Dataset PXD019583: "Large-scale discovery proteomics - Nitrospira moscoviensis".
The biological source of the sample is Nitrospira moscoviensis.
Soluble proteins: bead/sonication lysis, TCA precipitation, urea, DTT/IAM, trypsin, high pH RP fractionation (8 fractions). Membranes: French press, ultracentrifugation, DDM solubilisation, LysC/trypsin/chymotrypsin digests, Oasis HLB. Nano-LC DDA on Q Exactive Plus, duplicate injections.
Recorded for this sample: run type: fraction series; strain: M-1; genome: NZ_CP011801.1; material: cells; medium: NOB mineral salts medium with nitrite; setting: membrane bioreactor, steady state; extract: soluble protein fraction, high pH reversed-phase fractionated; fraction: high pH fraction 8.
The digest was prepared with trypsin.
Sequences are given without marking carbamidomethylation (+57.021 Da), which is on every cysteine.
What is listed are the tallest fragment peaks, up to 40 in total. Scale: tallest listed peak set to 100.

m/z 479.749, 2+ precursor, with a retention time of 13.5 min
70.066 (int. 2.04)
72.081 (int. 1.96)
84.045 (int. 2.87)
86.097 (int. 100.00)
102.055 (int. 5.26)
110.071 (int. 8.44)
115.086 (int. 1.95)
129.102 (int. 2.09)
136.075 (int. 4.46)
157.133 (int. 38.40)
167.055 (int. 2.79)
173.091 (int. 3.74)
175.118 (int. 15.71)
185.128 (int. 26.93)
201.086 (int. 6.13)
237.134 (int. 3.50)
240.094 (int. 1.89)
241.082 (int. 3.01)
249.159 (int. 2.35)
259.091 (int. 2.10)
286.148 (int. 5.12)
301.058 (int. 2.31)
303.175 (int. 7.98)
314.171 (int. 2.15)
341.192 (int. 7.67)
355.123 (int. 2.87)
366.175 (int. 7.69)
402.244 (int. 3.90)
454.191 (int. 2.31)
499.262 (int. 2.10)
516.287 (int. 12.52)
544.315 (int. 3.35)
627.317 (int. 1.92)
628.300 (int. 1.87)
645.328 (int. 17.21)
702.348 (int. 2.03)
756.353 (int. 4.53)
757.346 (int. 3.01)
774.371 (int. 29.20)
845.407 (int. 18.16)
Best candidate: LAEENVQR
Conf.: confident
Calculated mass: 957.4880 Da; Share of listed intensity explained: 83%; Protein match: Putative SAM-dependent methyltransferase (NITMOv2_3500, A0A0K2GH06); Residues: 150-157; Protein's organism: Nitrospira moscoviensis; Precursor neutral mass: 957.483 Da; Order not fixed by the main ion series: none
Peaks accounted for:
m/z 72.081: V immonium
m/z 84.045: E-18 immonium
m/z 86.097: L/I immonium
m/z 102.055: E immonium
m/z 157.133: a2
m/z 173.091: internal AE-28
m/z 175.118: y1
m/z 185.128: b2
m/z 201.086: internal AE
m/z 241.082: internal EE-18
m/z 259.091: internal EE
m/z 286.148: y2-17
m/z 303.175: y2
m/z 314.171: b3
m/z 402.244: y3
m/z 499.262: y4-17
m/z 516.287: y4
m/z 627.317: y5-18
m/z 628.300: y5-17
m/z 645.328: y5
m/z 757.346: y6-17
m/z 774.371: y6
m/z 845.407: y7